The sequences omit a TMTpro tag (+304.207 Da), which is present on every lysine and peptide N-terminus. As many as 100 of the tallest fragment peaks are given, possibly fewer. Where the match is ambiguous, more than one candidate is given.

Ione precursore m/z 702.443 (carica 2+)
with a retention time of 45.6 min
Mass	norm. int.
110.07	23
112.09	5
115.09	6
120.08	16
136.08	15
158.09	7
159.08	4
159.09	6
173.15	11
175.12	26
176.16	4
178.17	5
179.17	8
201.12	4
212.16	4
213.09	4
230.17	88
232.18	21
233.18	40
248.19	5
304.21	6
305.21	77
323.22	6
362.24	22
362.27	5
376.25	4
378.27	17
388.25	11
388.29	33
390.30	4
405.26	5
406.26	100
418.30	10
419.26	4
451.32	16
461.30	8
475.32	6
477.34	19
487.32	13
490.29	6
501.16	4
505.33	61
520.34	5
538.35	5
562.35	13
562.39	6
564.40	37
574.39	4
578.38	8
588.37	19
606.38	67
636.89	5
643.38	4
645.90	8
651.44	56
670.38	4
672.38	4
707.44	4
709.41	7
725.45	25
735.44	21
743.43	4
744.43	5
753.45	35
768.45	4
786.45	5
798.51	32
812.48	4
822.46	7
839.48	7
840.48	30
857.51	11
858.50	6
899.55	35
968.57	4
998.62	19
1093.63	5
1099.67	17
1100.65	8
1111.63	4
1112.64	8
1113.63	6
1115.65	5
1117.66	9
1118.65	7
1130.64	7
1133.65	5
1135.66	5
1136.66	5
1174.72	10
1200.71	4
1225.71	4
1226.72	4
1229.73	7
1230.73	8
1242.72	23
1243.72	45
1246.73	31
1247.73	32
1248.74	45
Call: TVTFSKL (very strong, 99%)
Modified residues: only the fixed ones; Share of listed intensity explained: 45%; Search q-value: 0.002; Protein: Delta(3,5)-Delta(2,4)-dienoyl-CoA isomerase, mitochondrial (ECH1, Q13011); Location: 322-328; Observed mass: 1402.871 Da
Assigned peaks: imm(F) at 120.08, tag ion at 305.21, a_1 at 378.27, b_1 at 406.26, a_2 at 477.34, b_2-H2O at 487.32, b_2 at 505.33, y_2 at 564.40, a_3 at 578.38, b_3-H2O at 588.37, b_3 at 606.38, b_6 2+ at 636.89, y_3 at 651.44, a_4 at 725.45, b_4-H2O at 735.44, b_4 at 753.45, internal TFSK at 768.45, y_4 at 798.51, b_5-H2O at 822.46, b_5 at 840.48, y_5 at 899.55, y_6 at 998.62

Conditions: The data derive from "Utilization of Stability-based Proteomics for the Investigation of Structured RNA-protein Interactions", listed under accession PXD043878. The sample comes from Homo sapiens. Sample details: strain: LNCaP; material: nuclear lysate. Digestion protease: trypsin. The instrument in this experiment was Orbitrap Exploris 480; ions were fragmented by HCD.